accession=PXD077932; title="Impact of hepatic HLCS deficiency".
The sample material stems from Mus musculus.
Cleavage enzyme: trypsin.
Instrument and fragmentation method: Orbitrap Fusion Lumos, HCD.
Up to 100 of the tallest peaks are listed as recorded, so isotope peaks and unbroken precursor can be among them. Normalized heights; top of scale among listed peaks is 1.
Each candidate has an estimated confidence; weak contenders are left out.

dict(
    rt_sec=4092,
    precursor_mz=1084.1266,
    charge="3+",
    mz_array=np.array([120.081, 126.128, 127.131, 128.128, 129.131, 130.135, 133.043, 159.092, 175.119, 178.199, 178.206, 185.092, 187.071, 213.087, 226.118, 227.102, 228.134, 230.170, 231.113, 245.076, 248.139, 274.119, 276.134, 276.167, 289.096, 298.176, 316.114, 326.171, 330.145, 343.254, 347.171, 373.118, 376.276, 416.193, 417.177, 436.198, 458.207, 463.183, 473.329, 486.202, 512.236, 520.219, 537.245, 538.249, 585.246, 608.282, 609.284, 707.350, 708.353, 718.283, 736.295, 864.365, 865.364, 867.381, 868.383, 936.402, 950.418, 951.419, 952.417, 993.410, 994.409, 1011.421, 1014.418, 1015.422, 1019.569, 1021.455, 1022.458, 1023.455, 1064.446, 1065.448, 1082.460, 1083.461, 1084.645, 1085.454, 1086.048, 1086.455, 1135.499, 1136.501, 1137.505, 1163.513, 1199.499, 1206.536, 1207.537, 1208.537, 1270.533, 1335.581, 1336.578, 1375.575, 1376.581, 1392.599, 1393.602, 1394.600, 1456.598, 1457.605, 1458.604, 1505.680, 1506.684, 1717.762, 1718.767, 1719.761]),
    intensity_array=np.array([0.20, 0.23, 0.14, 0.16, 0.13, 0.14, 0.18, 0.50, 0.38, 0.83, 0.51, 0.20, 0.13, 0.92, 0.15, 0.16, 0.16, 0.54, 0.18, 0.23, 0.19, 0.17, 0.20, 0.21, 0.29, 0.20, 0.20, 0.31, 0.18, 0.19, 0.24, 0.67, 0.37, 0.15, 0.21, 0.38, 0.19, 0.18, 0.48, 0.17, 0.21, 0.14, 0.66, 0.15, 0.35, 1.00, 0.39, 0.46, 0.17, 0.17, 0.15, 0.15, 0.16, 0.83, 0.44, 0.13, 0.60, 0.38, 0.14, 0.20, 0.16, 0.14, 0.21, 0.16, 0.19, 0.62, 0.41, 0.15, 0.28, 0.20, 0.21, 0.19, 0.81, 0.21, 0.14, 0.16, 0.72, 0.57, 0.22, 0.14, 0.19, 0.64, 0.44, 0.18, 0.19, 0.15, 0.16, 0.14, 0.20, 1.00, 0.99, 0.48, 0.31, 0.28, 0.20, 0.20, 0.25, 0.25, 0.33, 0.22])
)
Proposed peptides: {"QFASWFDEAVQC(+57.02)PDIGEANAM(+15.99)C(+57.02)VATC(+57.02)TR": "confident, 99%"}
Modifications: carbamidomethylation on C12, oxidation on M21, carbamidomethylation on C22 and carbamidomethylation on C26
Monoisotopic mass: 3249.3624 Da
Share of listed intensity explained: 72%
Protein's organism: Mus musculus
Stretches of unproven order: Q1-F2, S4-E8, V10-I15, G16-E17, N19-A20
What each peak is: [(120.081, "immonium F"), (126.128, "reporter ion"), (127.131, "reporter ion"), (128.128, "reporter ion"), (129.131, "reporter ion"), (130.135, "reporter ion"), (133.043, "immonium C(cam)"), (159.092, "immonium W"), (175.119, "y1"), (248.139, "a2"), (276.134, "b2"), (276.167, "y2"), (316.114, "int DEA"), (326.171, "int PDI"), (330.145, "b3-NH3"), (347.171, "b3"), (373.118, "int C(+57.02)PD"), (416.193, "b4-H2O"), (417.177, "b4-NH3"), (436.198, "y3"), (463.183, "int FDEA"), (486.202, "int C(+57.02)PDI"), (512.236, "int PDIGE"), (520.219, "y4-NH3"), (537.245, "y4"), (538.249, "y4 13C"), (608.282, "y5"), (609.284, "y5 13C"), (707.350, "y6"), (708.353, "y6 13C"), (864.365, "b7-H2O"), (865.364, "b7-H2O 13C"), (867.381, "y7"), (868.383, "y7 13C"), (950.418, "y8-CH4SO"), (951.419, "y8-CH4SO 13C"), (952.417, "y8-CH4SO 13C2"), (993.410, "b8-H2O"), (994.409, "b8-H2O 13C"), (1011.421, "b8"), (1014.418, "y8"), (1015.422, "y8 13C"), (1021.455, "y9-CH4SO"), (1022.458, "y9-CH4SO 13C"), (1023.455, "y9-CH4SO 13C2"), (1064.446, "b9-H2O"), (1065.448, "b9-H2O 13C"), (1082.460, "b9"), (1083.461, "b9 13C"), (1135.499, "y10-CH4SO"), (1136.501, "y10-CH4SO 13C"), (1137.505, "y10-CH4SO 13C2"), (1163.513, "b10-H2O"), (1199.499, "y10"), (1206.536, "y11-CH4SO"), (1207.537, "y11-CH4SO 13C"), (1208.537, "y11-CH4SO 13C2"), (1270.533, "y11"), (1335.581, "y12-CH4SO"), (1336.578, "y12-CH4SO 13C"), (1392.599, "y13-CH4SO"), (1393.602, "y13-CH4SO 13C"), (1394.600, "y13-CH4SO 13C2"), (1456.598, "y13"), (1457.605, "y13 13C"), (1458.604, "y13 13C2"), (1505.680, "y14-CH4SO"), (1506.684, "y14-CH4SO 13C"), (1717.762, "y16-CH4SO"), (1718.767, "y16-CH4SO 13C"), (1719.761, "y16-CH4SO 13C2")]